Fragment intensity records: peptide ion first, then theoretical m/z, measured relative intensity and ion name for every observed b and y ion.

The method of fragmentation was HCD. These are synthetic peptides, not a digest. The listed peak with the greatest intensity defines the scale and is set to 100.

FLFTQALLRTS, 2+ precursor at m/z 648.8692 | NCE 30
207.098 5 y2
261.160 85 b2
363.199 34 y3
394.735 3 y7(2+)
408.228 12 b3
445.259 5 y8(2+)
476.283 33 y4
509.276 8 b4
518.793 8 y9(2+)
545.824 3 b9(2+)
589.367 35 y5
637.334 3 b5
660.404 70 y6
708.372 5 b6
788.462 49 y7
821.456 2 b7
889.510 80 y8
1036.579 100 y9
1090.641 5 b9
1149.663 6 y10

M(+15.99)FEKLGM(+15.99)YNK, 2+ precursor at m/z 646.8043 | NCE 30
147.113 85 y1
261.156 54 y2
295.111 92 b2
424.154 62 b3
424.219 31 y3
571.254 15 y4
573.287 38 y9(2+)
628.276 92 y5
665.333 23 b5
741.360 100 y6
869.455 62 y7
998.498 62 y8
1145.566 23 y9
1146.496 23 b9

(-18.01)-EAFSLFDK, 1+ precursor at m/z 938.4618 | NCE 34
147.113 43 y1
262.140 43 y2
330.145 27 b3
409.208 100 y3
417.177 92 b4
522.292 25 y4
530.261 35 b5
609.324 20 y5
677.329 10 b6

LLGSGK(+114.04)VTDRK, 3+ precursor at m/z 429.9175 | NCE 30
147.113 2 y1
227.175 9 b2
303.214 14 y2
418.241 6 y3
430.751 10 y6(2+)
459.262 21 y7(2+)
502.778 29 y8(2+)
519.289 25 y4
531.289 100 y9(2+)
587.831 38 y10(2+)
618.357 28 y5
860.495 2 y6
917.516 4 y7
1004.548 1 y8
1061.570 2 y9

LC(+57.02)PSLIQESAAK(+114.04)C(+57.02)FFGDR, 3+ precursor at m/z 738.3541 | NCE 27
175.119 12 y1
274.122 32 b2
347.167 4 y3
494.236 5 y4
636.793 3 y10(2+)
641.304 5 y5
701.314 6 y11(2+)
765.344 5 y12(2+)
801.335 13 y6
821.886 5 y13(2+)
860.413 5 b14(2+)
878.428 8 y14(2+)
970.470 100 y16(2+)
1043.473 8 y7
1050.485 8 y17(2+)
1114.510 9 y8
1185.547 7 y9
1272.579 11 y10
1401.622 5 y11
1529.680 4 y12

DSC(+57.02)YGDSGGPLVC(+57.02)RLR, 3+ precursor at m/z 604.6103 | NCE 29
175.119 4 y1
203.066 5 b2
363.097 9 b3
457.274 2 y7(2+)
485.784 2 y8(2+)
514.295 7 y9(2+)
557.811 39 y10(2+)
604.335 35 y4
615.325 15 y11(2+)
643.835 100 y12(2+)
725.367 80 y13(2+)
805.382 23 y14(2+)

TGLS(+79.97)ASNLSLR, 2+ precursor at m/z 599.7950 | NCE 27
159.076 23 b2
175.119 28 y1
272.160 16 b3
288.203 19 y2
375.235 41 y3
464.218 4 y8(2+)
488.319 20 y4
520.760 11 y9(2+)
549.271 10 y10(2+)
602.362 37 y5
689.394 100 y6
760.431 43 y7
927.430 55 y8

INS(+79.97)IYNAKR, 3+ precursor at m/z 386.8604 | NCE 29
175.119 23 y1
187.629 1 y3(2+)
228.134 3 b2
244.651 3 y4(2+)
303.214 8 y2
326.182 18 y5(2+)
374.251 19 y3
382.724 6 y6(2+)
395.133 1 b3
488.294 43 y4
651.357 100 y5
764.441 10 y6

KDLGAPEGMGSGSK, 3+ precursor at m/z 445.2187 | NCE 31
147.113 6 y1
234.145 7 y2
244.129 12 b2
283.634 2 y6(2+)
291.166 10 y3
291.666 4 b6(2+)
356.187 1 b7(2+)
357.213 3 b3
378.198 10 y4
414.235 7 b4
425.192 25 y9(2+)
435.220 61 y5
485.272 100 b5
566.260 13 y6
582.325 4 b6
623.282 60 y7
711.367 3 b7
752.324 17 y8
768.389 13 b8
849.377 2 y9

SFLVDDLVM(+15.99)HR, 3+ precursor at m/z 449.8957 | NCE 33
175.119 37 y1
230.110 2 y3(2+)
235.108 100 b2
279.644 8 y4(2+)
312.178 36 y2
336.187 20 y5(2+)
348.192 14 b3
393.700 26 y6(2+)
447.260 1 b4
451.213 54 y7(2+)
459.213 58 y3
500.748 52 y8(2+)
557.290 23 y9(2+)
558.282 54 y4
671.366 27 y5
786.393 25 y6
901.420 73 y7
1000.488 10 y8